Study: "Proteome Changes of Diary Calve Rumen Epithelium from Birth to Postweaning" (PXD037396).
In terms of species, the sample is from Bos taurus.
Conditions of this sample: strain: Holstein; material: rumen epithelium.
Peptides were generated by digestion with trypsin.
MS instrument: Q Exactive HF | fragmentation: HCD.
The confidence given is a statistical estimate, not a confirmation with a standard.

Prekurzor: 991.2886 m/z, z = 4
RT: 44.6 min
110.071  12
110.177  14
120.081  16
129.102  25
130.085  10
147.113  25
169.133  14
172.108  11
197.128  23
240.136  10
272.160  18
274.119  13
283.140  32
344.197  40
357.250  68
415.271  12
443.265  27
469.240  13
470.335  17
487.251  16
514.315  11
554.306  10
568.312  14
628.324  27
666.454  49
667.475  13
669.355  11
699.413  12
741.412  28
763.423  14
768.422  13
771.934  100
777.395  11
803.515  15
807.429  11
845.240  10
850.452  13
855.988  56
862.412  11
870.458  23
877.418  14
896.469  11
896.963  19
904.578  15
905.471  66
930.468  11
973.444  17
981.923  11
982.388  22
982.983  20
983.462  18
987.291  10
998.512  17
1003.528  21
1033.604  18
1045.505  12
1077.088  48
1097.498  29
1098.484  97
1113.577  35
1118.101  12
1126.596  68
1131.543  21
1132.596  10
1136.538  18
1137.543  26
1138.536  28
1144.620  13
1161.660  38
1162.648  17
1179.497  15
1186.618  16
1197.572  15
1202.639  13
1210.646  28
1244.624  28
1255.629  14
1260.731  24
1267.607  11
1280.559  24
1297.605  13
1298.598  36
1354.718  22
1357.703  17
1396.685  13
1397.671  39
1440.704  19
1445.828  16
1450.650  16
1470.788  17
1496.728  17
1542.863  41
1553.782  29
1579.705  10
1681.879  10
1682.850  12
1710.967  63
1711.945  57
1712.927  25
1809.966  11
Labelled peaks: 147.113 [y(1)], 357.250 [y(3)], 470.335 [y(4)], 666.454 [y(6)], 803.515 [y(7)], 904.578 [y(8)], 1033.604 [y(9)], 1161.660 [y(10)], 1260.731 [y(11)], 1445.828 [y(13)], 1542.863 [y(14)], 771.934 [y(14)²⁺], 1710.967 [y(16)], 855.988 [y(16)²⁺], 628.324 [b(5)], 741.412 [b(6)], 870.458 [b(7)], 998.512 [b(8)], 1126.596 [b(9)], 1255.629 [b(10)], 1440.704 [b(12)], 1553.782 [b(13)], 777.395 [b(13)²⁺], 1681.879 [b(14)], 1809.966 [b(15)], 905.471 [b(15)²⁺], 1003.528 [b(17)²⁺], 669.355 [b(17)³⁺], 1210.646 [b(21)²⁺], 807.429 [b(21)³⁺], 1202.639 [b(32)³⁺], 129.102 [y(1)-H2O], 130.085 [y(1)-NH3], 1144.620 [y(10)-NH3], 763.423 [y(14)-NH3²⁺], 240.136 [b(2)-H2O], 896.469 [b(15)-H2O²⁺], 896.963 [b(15)-NH3²⁺], 1118.101 [b(19)-NH3²⁺], 169.133 [int PV-CO], 197.128 [int PV], 283.140 [int PGQ], 344.197 [int PVF], 443.265 [int PVFV], 110.071 [immonium H], 120.081 [immonium F]
Top candidate: KEEQLLEQQEGQLKQPVFVPAPGQVQETHPVLPLK - firm, 99%
Elemental formula: C179H289N47O54; Calculated monoisotopic mass: 3961.1313 Da; Bonds covered: 23 of 34; From protein: Involucrin (IVL, A0ABI0P6Q9); Position in protein: 370-404; Organism: Bos taurus